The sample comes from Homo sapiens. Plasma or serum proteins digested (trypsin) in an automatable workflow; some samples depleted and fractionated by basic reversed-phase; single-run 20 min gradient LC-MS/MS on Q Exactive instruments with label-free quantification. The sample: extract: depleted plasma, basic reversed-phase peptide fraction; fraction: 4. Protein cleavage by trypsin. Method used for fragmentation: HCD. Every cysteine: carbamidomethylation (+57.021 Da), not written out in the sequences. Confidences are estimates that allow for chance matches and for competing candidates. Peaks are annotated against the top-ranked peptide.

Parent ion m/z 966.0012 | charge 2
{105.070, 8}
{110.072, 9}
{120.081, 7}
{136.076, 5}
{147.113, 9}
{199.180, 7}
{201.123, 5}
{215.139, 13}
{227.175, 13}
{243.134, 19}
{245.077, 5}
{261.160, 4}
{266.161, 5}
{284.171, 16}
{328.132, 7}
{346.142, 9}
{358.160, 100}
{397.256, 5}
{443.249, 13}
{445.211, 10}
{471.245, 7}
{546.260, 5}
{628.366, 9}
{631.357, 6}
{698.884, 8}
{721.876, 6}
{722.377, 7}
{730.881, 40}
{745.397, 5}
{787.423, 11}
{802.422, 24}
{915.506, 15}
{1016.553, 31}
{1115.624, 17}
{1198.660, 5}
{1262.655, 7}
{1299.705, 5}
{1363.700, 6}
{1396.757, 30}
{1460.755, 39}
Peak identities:
  110.07 H immonium
  120.08 F immonium
  147.11 y1
  201.12 int. VT
  215.14 a2
  243.13 b2
  245.08 int. ED
  261.16 int. FL
  266.16 y2-H2O
  284.17 y2
  328.13 int. PTM[+15.9949]-H2O
  346.14 int. PTM[+15.9949]
  358.16 b3
  397.26 y3
  443.25 a4
  445.21 int. PTM[+15.9949]V
  471.25 b4
  546.26 int. PTM[+15.9949]VT
  631.36 y5
  698.88 y13-CH4SO²⁺
  721.88 y13-H2O²⁺
  722.38 y13-H2O²⁺ isotope
  730.88 y13²⁺
  745.40 y6
  787.42 y14²⁺
  802.42 y7
  915.51 y8
  1016.55 y9
  1115.62 y10
  1198.66 y11-CH4SO
  1262.66 y11
  1299.71 y12-CH4SO
  1363.70 y12
  1396.76 y13-CH4SO
  1460.76 y13
Suggested sequence: IEDLPTM[+15.9949]VTLGNSFLHK
Match confidence: 0.99
Other candidates: nothing close
Molecular formula: C86H139N21O27S
Monoisotopic mass: 1929.9870 Da
Mass error: +0.4 ppm
Backbone bonds with an ion: 14 of 16
Protein's organism: Homo sapiens
Observed mass: 1929.988 Da
Order not shown by the fragments: I1-E2, S13-F14